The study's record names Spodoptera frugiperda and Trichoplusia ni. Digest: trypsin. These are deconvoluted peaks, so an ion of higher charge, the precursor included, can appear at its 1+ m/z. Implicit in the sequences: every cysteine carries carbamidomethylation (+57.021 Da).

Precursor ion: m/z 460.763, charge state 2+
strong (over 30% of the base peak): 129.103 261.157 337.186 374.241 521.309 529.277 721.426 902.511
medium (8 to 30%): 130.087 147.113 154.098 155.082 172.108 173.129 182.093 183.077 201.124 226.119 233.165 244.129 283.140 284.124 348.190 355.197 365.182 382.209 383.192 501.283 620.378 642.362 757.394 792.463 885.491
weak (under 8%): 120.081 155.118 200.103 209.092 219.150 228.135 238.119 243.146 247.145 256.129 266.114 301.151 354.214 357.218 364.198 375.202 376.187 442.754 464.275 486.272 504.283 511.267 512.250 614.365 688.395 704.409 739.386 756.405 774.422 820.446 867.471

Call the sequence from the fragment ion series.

The precursor ion (m/z 460.763, charge 2+) has a neutral mass of 919.511 Da.

The y series goes from the C-terminus, and its starting value is water plus a proton (19.018):
y1 147.113: +128.095 = K
y2 261.157: +114.044 = N
y3 374.241: +113.084 = L/I
y4 521.309: +147.068 = F
y5 620.378: +99.069 = V
y6 721.426: +101.048 = T
y7 792.463: +71.037 = A
Last y ion to whole peptide (MH+): 128.06 = Q

b ladder, starting at 1.007 for a proton, read from the N-terminus:
b2 200.103: +199.096 = perhaps A + Q (order unknown)
b3 301.151: +101.048 = T
b? 774.422: +473.271 = a gap of unknown composition
From the last b ion up to MH+ less water: 128.09 = K

QATVFLNK matches; calculated mass 919.513 Da. The masses do not tell L from I, so that choice is not read from the ladders.

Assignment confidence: very high
Peak annotations: {"120.081": "imm F", "129.103": "y1-H2O", "130.087": "y1-NH3", "147.113": "y1", "172.108": "a2", "173.129": "int(TV-CO)", "182.093": "b2-H2O", "183.077": "b2-NH3", "200.103": "b2", "201.124": "int(TV)", "219.150": "int(VF-CO)", "228.135": "int(LN)", "243.146": "y2-H2O", "244.129": "y2-NH3", "247.145": "int(VF)", "261.157": "y2", "283.140": "b3-H2O", "284.124": "b3-NH3", "301.151": "b3", "348.190": "int(TVF)", "357.218": "y3-NH3", "374.241": "y3", "375.202": "int(FLN)", "382.209": "b4-H2O", "383.192": "b4-NH3", "504.283": "y4-NH3", "521.309": "y4", "529.277": "b5-H2O", "620.378": "y5", "642.362": "b6-H2O", "721.426": "y6", "756.405": "b7-H2O", "757.394": "b7-NH3", "774.422": "b7", "792.463": "y7"}